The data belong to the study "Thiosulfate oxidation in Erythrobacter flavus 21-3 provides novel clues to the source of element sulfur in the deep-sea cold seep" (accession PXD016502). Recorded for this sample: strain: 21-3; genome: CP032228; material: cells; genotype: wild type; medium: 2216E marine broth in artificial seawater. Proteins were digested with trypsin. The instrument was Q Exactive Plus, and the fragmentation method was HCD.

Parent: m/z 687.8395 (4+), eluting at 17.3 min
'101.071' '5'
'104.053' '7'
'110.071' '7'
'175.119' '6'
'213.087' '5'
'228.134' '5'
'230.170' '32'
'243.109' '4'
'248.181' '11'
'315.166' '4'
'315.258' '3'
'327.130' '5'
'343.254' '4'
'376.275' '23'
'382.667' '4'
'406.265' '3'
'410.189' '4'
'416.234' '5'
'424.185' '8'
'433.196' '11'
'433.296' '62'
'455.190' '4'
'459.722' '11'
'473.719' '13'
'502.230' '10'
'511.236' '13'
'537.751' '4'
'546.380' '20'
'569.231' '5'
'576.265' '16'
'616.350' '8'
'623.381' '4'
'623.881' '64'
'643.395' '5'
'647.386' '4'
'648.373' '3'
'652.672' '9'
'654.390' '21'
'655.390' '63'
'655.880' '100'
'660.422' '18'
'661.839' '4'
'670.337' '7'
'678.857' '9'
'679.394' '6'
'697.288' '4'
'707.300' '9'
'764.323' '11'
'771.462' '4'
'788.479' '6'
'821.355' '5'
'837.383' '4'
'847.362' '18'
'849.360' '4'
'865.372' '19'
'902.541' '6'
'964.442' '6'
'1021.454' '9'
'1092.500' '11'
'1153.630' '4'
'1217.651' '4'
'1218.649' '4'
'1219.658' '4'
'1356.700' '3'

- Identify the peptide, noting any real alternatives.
  [+229.1629]-ADC[+57.0215]MGTVGAVSNPDNQNQNLGK[+229.1629], firm, 99%

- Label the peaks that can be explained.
  101.071 is imm Q; 104.053 is imm M; 228.134 is int. VGA; 230.170 is cleaved tag; 315.166 is int. GTVG; 327.130 is int. NPD; 376.275 is y1; 416.234 is b2; 433.296 is y2; 455.190 is int. PDNQ; 546.380 is y3; 569.231 is int. PDNQN; 576.265 is b3; 643.395 is y4-NH3; 660.422 is y4; 670.337 is y10-NH3++; 678.857 is y10++; 697.288 is int. PDNQNQ; 707.300 is b4; 764.323 is b5; 771.462 is y5-NH3; 788.479 is y5; 837.383 is a6; 847.362 is b6-H2O; 865.372 is b6; 964.442 is b7; 1021.454 is b8; 1092.500 is b9; 1356.700 is y10

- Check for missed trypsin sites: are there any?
  No, none.